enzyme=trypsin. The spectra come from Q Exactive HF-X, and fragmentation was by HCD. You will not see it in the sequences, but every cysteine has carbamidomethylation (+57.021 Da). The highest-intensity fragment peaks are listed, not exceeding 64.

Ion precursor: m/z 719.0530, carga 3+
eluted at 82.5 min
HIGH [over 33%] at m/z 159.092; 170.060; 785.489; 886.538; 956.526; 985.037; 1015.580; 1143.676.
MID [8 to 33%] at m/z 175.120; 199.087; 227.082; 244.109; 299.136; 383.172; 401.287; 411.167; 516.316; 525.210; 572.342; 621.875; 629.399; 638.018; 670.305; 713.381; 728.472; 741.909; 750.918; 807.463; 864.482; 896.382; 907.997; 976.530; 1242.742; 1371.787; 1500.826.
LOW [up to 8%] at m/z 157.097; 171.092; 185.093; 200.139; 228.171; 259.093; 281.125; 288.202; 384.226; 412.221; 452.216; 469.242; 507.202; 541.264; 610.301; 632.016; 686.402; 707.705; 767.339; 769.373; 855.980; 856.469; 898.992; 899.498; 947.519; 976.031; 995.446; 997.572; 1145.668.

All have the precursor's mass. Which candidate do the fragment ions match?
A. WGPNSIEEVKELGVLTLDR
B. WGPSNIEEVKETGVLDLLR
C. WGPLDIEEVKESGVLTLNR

Choice B (WGPSNIEEVKETGVLDLLR). b and y ions with a match: 16 for A, 23 for B and 5 for C.

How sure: secure
Interpreted peaks: [(159.092, "immonium W"), (985.037, "y18^2"), (1015.580, "y9"), (886.538, "y8"), (956.526, "y17^2"), (785.489, "y7"), (1143.676, "y10"), (629.399, "y5"), (638.018, "y17^3"), (401.287, "y3"), (907.997, "y16^2"), (750.918, "y13^2"), (572.342, "y10^2"), (516.316, "y4"), (864.482, "y15^2"), (175.120, "y1"), (525.210, "b5-17"), (1242.742, "y11"), (1500.826, "y13"), (244.109, "b2"), (807.463, "y14^2"), (741.909, "y13-18^2"), (299.136, "int. PSN"), (621.875, "y11^2"), (1371.787, "y12"), (728.472, "y6"), (896.382, "b8-17"), (976.530, "y18-17^2"), (713.381, "parent-17^3"), (670.305, "int. PSNIEE"), (686.402, "y12^2"), (976.031, "y18-18^2"), (997.572, "y9-18"), (412.221, "int. PSNI"), (899.498, "y16-18^2+i"), (767.339, "b7-17"), (157.097, "int. GV"), (947.519, "y17-18^2"), (259.093, "int. EE"), (541.264, "int. PSNIE"), (288.202, "y2"), (185.093, "int. PS"), (898.992, "y16-18^2"), (228.171, "int. VK"), (995.446, "b9-17"), (281.125, "int. PSN-18")]